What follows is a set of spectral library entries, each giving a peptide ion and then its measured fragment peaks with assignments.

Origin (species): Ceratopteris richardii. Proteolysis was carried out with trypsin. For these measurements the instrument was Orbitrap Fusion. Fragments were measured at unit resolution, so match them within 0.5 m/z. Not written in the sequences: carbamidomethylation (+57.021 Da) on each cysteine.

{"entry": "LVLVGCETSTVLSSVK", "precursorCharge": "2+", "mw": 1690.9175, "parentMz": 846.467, "MZ": [632.37, 683.63, 692.94, 694.02, 732.23, 733.28, 740.51, 741.40, 742.65, 750.61, 752.68, 757.57, 776.19, 777.89, 779.17, 781.05, 785.25, 786.33, 788.42, 789.63, 797.67, 798.50, 799.76, 801.47, 803.03, 810.83, 811.98, 813.08, 814.03, 814.78, 816.52, 819.60, 820.48, 821.62, 823.48, 824.94, 825.97, 827.15, 828.33, 829.62, 831.56, 834.45, 835.07, 836.16, 837.06, 921.52, 930.37, 942.42, 943.45, 944.53, 945.65, 946.51, 974.29, 1020.27, 1038.56, 1039.78, 1187.64, 1210.63, 1267.65, 1268.65, 1333.58, 1366.85, 1595.79, 1596.70], "height": [228, 138, 423, 203, 189, 164, 542, 244, 140, 167, 182, 192, 167, 168, 159, 203, 156, 219, 180, 868, 356, 360, 187, 131, 148, 158, 164, 241, 905, 335, 130, 171, 340, 136, 173, 201, 162, 269, 1000, 240, 190, 433, 192, 203, 548, 211, 135, 709, 447, 323, 151, 226, 507, 131, 203, 165, 142, 199, 715, 346, 190, 138, 171, 159], "ann": ["y6", "", "", "", "", "", "y14^2", "", "", "", "", "", "", "", "", "", "", "", "", "", "", "", "", "", "", "", "", "", "", "", "", "", "y8", "y8 isotope", "", "", "", "", "", "", "", "", "", "", "p-H2O^2", "y9", "", "", "", "", "", "", "", "", "", "", "", "y11", "y12", "y12 isotope", "", "y13", "", ""]}
Conf.: 99%

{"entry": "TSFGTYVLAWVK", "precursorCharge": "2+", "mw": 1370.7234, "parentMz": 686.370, "MZ": [432.27, 503.26, 504.24, 519.44, 580.63, 581.67, 582.43, 583.62, 592.22, 592.97, 594.24, 615.57, 616.43, 617.54, 621.15, 622.24, 626.46, 639.24, 648.26, 651.21, 653.07, 655.66, 656.62, 663.23, 664.00, 665.19, 666.16, 667.15, 668.36, 669.18, 669.78, 670.44, 673.78, 674.91, 677.53, 678.52, 715.47, 717.52, 746.93, 749.29, 750.10, 756.62, 810.89, 851.54, 852.43, 862.22, 869.47, 870.49, 871.36, 878.56, 922.55, 923.58, 938.54, 940.39, 975.68, 979.64, 980.68, 1036.63, 1037.69, 1090.50, 1183.66, 1184.72, 1187.79, 1225.70], "height": [118, 144, 53, 56, 51, 51, 55, 135, 177, 280, 154, 73, 106, 53, 53, 52, 81, 60, 91, 118, 69, 119, 82, 66, 52, 62, 60, 59, 281, 313, 106, 49, 62, 137, 1000, 282, 157, 48, 54, 143, 69, 77, 54, 54, 51, 136, 51, 76, 51, 188, 86, 54, 63, 66, 76, 61, 59, 143, 196, 61, 142, 188, 64, 63], "ann": ["y3", "y4", "y4 isotope", "", "", "", "", "", "", "", "", "", "y5", "y5 isotope", "", "", "", "b6-H2O", "", "", "", "", "", "", "", "", "", "", "", "", "", "", "", "", "p-H2O^2", "", "y6", "", "", "", "", "", "", "b8-H2O", "", "", "b8", "", "", "y7", "b9-H2O", "b9-H2O isotope", "", "b9", "", "y8", "", "y9", "", "", "y10", "", "", "b11"]}
Conf.: 99%

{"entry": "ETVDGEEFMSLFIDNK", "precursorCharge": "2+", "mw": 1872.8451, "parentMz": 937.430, "MZ": [376.16, 614.31, 636.33, 742.33, 749.39, 750.61, 755.52, 756.42, 757.44, 772.54, 784.57, 785.56, 786.49, 790.03, 795.95, 833.34, 836.60, 837.61, 846.52, 847.67, 850.59, 855.56, 868.54, 869.55, 880.49, 901.69, 905.44, 906.56, 907.61, 909.96, 915.33, 916.54, 919.25, 920.03, 923.93, 926.02, 927.13, 967.52, 986.59, 987.60, 1004.63, 1020.40, 1026.69, 1027.69, 1080.65, 1089.66, 1097.77, 1098.86, 1108.98, 1110.37, 1114.60, 1115.48, 1117.67, 1118.68, 1119.61, 1205.41, 1243.60, 1244.68, 1259.62, 1281.71, 1367.67, 1385.66, 1480.69, 1544.79], "height": [151, 151, 609, 197, 147, 140, 1000, 541, 174, 198, 744, 865, 236, 134, 163, 166, 412, 173, 158, 246, 173, 133, 569, 396, 236, 153, 142, 144, 146, 193, 432, 151, 731, 257, 267, 227, 136, 181, 381, 305, 173, 156, 214, 242, 148, 131, 231, 252, 273, 143, 501, 182, 508, 534, 187, 133, 368, 208, 142, 133, 175, 134, 165, 160], "ann": ["y3", "", "y5", "b7-H2O", "y6", "", "", "", "", "", "", "", "", "", "", "", "y7", "y7 isotope", "", "", "", "", "", "", "", "", "", "", "", "", "", "", "", "", "", "", "", "y8", "", "", "", "b9-H2O", "", "", "", "", "", "", "", "", "y9", "y9 isotope", "", "", "", "", "y10", "y10 isotope", "", "", "b12-H2O", "b12", "b13-H2O", "y13"]}
Conf.: 99%

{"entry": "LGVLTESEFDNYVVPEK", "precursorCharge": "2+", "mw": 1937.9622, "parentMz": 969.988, "MZ": [373.19, 374.25, 472.30, 609.34, 761.07, 764.63, 765.39, 812.25, 820.15, 820.85, 821.46, 824.09, 826.61, 832.29, 833.86, 848.46, 860.05, 862.59, 867.36, 869.71, 874.55, 894.38, 896.88, 923.01, 923.72, 928.81, 930.88, 934.69, 937.37, 938.70, 950.11, 951.32, 952.37, 958.39, 960.86, 1037.38, 1070.63, 1091.59, 1108.84, 1110.54, 1111.65, 1201.44, 1205.60, 1239.66, 1240.72, 1249.51, 1255.83, 1297.48, 1326.62, 1327.66, 1368.62, 1449.67, 1450.69, 1455.78, 1456.71, 1467.65, 1468.69, 1548.71, 1549.82, 1550.85, 1556.77, 1566.81, 1567.77, 1792.97], "height": [654, 63, 170, 72, 67, 71, 453, 76, 91, 164, 80, 103, 89, 89, 53, 86, 229, 59, 89, 76, 56, 58, 61, 60, 76, 60, 65, 66, 54, 97, 53, 121, 186, 89, 65, 57, 53, 57, 68, 220, 82, 269, 55, 116, 70, 56, 66, 65, 240, 119, 101, 84, 106, 112, 61, 312, 158, 271, 199, 55, 99, 1000, 555, 53], "ann": ["y3", "y3 isotope", "y4", "", "", "", "", "", "", "", "", "", "y14-H2O^2", "", "", "y7", "", "", "", "", "", "", "", "", "", "", "", "", "", "", "", "", "", "", "", "", "", "b10", "", "y9", "y9 isotope", "", "b11", "y10", "y10 isotope", "", "", "", "y11", "y11 isotope", "b12", "b13-H2O", "b13-NH3", "y12", "y12 isotope", "b13", "b13 isotope", "b14-H2O", "b14-H2O isotope", "", "y13", "b14", "b14 isotope", "b16"]}
Conf.: 99%

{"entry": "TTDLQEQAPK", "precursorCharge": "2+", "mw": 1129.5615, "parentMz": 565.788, "MZ": [234.22, 244.41, 274.07, 315.23, 318.06, 431.13, 433.37, 443.15, 451.88, 458.14, 459.46, 464.54, 475.00, 480.34, 487.04, 489.38, 497.97, 501.41, 502.46, 504.39, 507.08, 526.09, 527.07, 529.34, 530.42, 531.32, 532.43, 533.48, 534.40, 537.68, 541.21, 546.12, 547.32, 548.26, 550.91, 554.17, 555.29, 556.91, 557.87, 603.38, 611.51, 620.99, 645.36, 675.32, 676.13, 681.28, 688.76, 700.45, 701.33, 702.93, 711.05, 712.09, 752.28, 753.00, 796.24, 813.42, 816.52, 834.36, 844.41, 885.62, 887.49, 928.44, 929.48, 931.63], "height": [37, 46, 31, 65, 42, 64, 34, 86, 62, 32, 37, 96, 54, 36, 44, 32, 47, 32, 54, 53, 36, 40, 36, 84, 83, 58, 65, 61, 34, 34, 31, 125, 134, 96, 48, 368, 43, 1000, 122, 34, 36, 48, 31, 49, 34, 40, 33, 147, 40, 33, 191, 140, 169, 121, 91, 35, 52, 43, 31, 43, 109, 184, 124, 33], "ann": ["", "", "", "y3", "b3", "b4", "", "y4", "", "", "", "", "", "", "", "", "", "", "", "", "", "", "", "", "", "", "", "", "", "", "b5-H2O", "", "", "", "", "", "", "p-H2O^2", "", "", "", "", "", "", "", "", "", "y6", "y6 isotope", "", "", "", "", "", "", "y7", "b7", "", "", "", "b8", "y8", "y8 isotope", ""]}
Conf.: 99%